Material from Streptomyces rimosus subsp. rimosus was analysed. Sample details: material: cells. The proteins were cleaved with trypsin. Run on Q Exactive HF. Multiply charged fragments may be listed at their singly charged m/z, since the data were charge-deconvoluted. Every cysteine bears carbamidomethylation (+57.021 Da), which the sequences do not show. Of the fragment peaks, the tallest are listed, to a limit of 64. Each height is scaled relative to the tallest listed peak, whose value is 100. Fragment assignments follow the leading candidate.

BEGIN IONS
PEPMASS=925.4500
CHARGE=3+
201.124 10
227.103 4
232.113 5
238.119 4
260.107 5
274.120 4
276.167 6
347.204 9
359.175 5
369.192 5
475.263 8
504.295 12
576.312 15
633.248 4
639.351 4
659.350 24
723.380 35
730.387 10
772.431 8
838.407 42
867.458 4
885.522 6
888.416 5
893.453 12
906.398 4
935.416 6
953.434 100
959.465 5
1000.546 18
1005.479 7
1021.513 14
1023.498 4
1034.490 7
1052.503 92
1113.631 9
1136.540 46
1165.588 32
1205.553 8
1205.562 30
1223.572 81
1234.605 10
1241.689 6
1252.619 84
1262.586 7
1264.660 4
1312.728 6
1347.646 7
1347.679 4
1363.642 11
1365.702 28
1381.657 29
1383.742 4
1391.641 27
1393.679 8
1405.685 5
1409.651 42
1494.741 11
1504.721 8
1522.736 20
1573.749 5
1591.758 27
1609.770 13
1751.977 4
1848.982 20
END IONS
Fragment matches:
internal-TV 201.124
internal-PE 227.103
internal-SW 274.120
y2+ 276.167
y3+ 347.204
y4+ 475.263
b4+ 504.295
y5+ 576.312
internal-PEYQD 633.248
y6+ 723.380
b6+ 730.387
y7+ 838.407
b7+ 893.453
y8-H2O+ 935.416
y8+ 953.434
b8+ 1021.513
y9-H2O+ 1034.490
y9+ 1052.503
b9+ 1136.540
y10+ 1165.588
b10-H2O+ 1205.562
b10+ 1223.572
y11-H2O+ 1234.605
y11+ 1252.619
y12+ 1365.702
a11+ 1381.657
b11-H2O+ 1391.641
b11+ 1409.651
a12+ 1494.741
b12-H2O+ 1504.721
b12+ 1522.736
b13-H2O+ 1591.758
b13+ 1609.770
Proposed peptides:
* FTVRPEYQDSWLSLVDDFTQATR (99%)
Mods: none
Elemental formula: C125H184N32O40
Matched intensity: 80%
From protein: Antibiotic biosynthesis monooxygenase (SRIMR7_09390, A0ABY3YWC6)
Protein positions: 8-30
Taxon: Streptomyces rimosus
Observed mass: 2773.328 Da